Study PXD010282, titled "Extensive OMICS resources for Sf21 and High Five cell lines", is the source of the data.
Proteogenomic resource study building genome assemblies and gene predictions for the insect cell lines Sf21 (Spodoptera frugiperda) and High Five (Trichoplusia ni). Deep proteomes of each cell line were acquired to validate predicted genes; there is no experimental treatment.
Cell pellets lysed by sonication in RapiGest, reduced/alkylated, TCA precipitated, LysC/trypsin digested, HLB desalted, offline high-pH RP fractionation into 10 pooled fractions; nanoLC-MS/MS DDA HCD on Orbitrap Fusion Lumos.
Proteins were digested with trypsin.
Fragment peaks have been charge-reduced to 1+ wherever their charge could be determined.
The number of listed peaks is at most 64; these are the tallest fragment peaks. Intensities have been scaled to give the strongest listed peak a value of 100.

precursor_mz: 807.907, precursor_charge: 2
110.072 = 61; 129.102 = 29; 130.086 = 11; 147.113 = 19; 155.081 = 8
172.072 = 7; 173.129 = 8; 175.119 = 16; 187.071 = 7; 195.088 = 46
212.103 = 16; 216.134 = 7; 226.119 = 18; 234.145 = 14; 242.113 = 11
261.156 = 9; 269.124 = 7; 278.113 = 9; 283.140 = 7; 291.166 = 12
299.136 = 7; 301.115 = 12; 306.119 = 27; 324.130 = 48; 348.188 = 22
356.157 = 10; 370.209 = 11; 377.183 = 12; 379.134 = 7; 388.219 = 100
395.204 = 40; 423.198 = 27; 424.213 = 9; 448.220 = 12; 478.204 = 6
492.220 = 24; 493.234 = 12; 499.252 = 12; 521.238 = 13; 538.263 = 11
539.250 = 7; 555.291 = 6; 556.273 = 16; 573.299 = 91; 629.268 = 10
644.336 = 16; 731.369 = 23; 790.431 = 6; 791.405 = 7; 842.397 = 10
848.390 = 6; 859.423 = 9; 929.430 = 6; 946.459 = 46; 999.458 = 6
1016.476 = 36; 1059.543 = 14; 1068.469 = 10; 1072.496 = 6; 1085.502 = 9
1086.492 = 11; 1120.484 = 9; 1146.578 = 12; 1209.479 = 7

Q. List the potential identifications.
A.
1. LSGPNSLSQSAPQSNK | almost certain, 99%

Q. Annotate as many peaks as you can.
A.
| m/z | ion |
|---|---|
| 573.299 | y5 |
| 946.459 | y9 |
| 129.102 | y1-H2O |
| 731.369 | y7 |
| 348.188 | y3 |
| 147.113 | y1 |
| 644.336 | y6 |
| 556.273 | b6 |
| 1059.543 | y10 |
| 1146.578 | y11 |
| 499.252 | int. PNSLS |
| 242.113 | int. SGP |
| 538.263 | b6-H2O |
| 130.086 | y1-NH3 |
| 842.397 | y8-NH3 |
| 356.157 | int. SGPN |
| 261.156 | y2 |
| 859.423 | y8 |
| 173.129 | a2 |
| 299.136 | int. PNS |
| 269.124 | int. GPN |
| 539.250 | b6-NH3 |
| 555.291 | y5-H2O |
| 929.430 | y9-NH3 |

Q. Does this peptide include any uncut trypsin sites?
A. Missed sites: 0.

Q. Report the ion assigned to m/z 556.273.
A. The signal at m/z 556.273 is annotated b6: the first 6 residues (LSGPNS), charge 1+.